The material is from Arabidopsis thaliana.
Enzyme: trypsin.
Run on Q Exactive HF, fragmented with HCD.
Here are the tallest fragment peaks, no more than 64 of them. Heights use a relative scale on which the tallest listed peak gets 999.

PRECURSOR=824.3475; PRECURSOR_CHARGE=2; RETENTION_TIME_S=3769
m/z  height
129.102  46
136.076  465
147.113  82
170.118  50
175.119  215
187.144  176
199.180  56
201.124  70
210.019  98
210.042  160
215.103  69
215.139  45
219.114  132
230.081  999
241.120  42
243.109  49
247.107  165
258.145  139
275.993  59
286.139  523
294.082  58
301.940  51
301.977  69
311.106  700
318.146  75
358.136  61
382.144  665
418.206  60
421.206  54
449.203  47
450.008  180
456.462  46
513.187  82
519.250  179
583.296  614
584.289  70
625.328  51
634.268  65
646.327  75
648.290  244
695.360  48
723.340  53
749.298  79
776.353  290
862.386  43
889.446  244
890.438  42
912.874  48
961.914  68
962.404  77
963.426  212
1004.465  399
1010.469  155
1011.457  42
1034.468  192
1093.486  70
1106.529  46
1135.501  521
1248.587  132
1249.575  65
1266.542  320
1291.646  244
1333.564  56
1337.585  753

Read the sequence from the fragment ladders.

The precursor m/z of 824.3475 at charge 2+ translates to a neutral mass of 1646.680 Da.

y series | from C-terminus | start H2O + H+ (19.018):
y1 175.119: +156.101 = R
y3 418.206: +243.087 = perhaps D + Q, or E + N, or G + W (order unknown)
y4 519.250: +101.044 = T
y5 648.290: +129.040 = E
y6 776.353: +128.063 = Q
y7 889.446: +113.093 = L/I
y8 1004.465: +115.019 = D
y9 1135.501: +131.036 = M
y10 1266.542: +131.041 = M
y11 1337.585: +71.043 = A
How far from the last y ion to MH+? 310.10 = perhaps M(+15.99) + Y (order unknown)

b series from the N-terminal end, starting value H+ (1.007):
b2 311.106: +310.099 = perhaps M(+15.99) + Y (order unknown)
b3 382.144: +71.038 = A
b4 513.187: +131.043 = M

The steps fix (310.099 Da)AMMDLQET(243.087 Da)R, where a mass stands for residues that they leave open. Each L may be isoleucine.

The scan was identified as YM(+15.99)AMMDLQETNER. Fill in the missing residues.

310.099 Da is YM(+15.99), whose residues add up to 310.099.
243.087 Da is NE, whose residues add up to 243.086.
The whole peptide comes to 1646.674 Da, against 1646.680 measured.

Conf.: firm
Identified fragments: {"1337.585": "y11", "311.106": "b2", "382.144": "b3", "1135.501": "y9", "136.076": "imm(Y)", "1004.465": "y8", "1266.542": "y10", "776.353": "y6", "889.446": "y7", "648.290": "y5", "175.119": "y1", "519.250": "y4", "247.107": "b2-CH4SO", "513.187": "b4", "318.146": "b3-CH4SO", "418.206": "y3"}